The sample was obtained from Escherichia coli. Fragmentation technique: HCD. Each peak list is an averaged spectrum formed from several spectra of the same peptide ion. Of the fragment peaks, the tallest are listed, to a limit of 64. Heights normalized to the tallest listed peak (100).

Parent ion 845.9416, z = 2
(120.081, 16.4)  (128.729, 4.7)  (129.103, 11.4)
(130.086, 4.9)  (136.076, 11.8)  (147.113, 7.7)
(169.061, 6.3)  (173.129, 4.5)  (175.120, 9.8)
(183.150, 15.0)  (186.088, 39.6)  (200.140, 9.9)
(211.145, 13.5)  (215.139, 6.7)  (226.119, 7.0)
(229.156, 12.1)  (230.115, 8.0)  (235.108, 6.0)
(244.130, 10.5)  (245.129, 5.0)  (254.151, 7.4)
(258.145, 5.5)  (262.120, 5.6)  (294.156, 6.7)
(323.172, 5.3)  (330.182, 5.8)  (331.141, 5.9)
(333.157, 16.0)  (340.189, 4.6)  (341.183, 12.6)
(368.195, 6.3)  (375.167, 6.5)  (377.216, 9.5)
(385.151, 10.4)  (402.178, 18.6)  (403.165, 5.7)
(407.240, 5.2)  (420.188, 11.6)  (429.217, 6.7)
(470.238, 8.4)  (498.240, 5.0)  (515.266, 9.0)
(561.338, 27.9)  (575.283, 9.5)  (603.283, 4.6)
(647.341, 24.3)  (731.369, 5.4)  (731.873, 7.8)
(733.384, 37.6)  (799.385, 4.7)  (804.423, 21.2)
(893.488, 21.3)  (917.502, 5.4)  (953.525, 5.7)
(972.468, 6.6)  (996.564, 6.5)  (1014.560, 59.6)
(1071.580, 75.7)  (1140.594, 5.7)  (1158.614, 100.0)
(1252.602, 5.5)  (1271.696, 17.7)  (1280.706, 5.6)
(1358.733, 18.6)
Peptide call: ANFSLSGPLAGDALTTR
Assignment confidence: secure
Calculated monoisotopic mass: 1689.8686 Da; Bonds covered: 12 of 16
Fragment matches: Imm-F at 120.081, b2-NH3 at 169.061, y1 at 175.120, int. PL-CO at 183.150, b2 at 186.088, int. PL at 211.145, int. LT at 215.139, int. FS at 235.108, int. LSG at 258.145, int. NF at 262.120, b3 at 333.157, y3 at 377.216, b4-H2O at 402.178, b4-NH3 at 403.165, b4 at 420.188, b5-H2O at 515.266, y5 at 561.338, b6-NH3 at 603.283, y7 at 733.384, y8 at 804.423, y9 at 917.502, y10 at 1014.560, y11 at 1071.580, y12-H2O at 1140.594, y12 at 1158.614, y13 at 1271.696, y14 at 1358.733